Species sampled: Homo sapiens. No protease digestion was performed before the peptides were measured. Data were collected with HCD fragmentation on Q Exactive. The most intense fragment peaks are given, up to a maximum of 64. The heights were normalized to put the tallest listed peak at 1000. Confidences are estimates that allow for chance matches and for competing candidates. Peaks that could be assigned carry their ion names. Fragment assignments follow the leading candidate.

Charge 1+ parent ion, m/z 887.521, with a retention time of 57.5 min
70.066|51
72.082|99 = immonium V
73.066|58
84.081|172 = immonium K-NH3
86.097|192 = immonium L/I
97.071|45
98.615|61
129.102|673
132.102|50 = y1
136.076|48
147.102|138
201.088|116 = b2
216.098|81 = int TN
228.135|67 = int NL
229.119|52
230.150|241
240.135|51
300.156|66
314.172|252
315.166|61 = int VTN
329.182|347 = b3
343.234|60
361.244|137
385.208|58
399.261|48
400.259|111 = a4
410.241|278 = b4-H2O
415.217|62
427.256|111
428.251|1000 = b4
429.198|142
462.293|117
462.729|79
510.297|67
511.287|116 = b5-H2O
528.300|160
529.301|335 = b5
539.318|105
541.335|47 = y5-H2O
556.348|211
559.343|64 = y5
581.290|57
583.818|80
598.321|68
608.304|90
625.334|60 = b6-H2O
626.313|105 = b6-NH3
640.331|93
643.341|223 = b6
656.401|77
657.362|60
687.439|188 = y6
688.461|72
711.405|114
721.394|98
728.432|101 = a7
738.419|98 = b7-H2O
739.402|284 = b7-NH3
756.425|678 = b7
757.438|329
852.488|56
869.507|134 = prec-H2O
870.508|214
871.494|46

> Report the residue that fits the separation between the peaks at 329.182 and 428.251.
Here the gap is 99.069, a match for valine (V) with its residue mass of 99.068.

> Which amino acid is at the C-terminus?
Residue: leucine or isoleucine (L/I).

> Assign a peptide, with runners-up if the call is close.
AEKVTNLL - 99%

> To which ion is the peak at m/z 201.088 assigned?
The signal at m/z 201.088 is annotated b2: the first 2 residues (AE), charge 1+.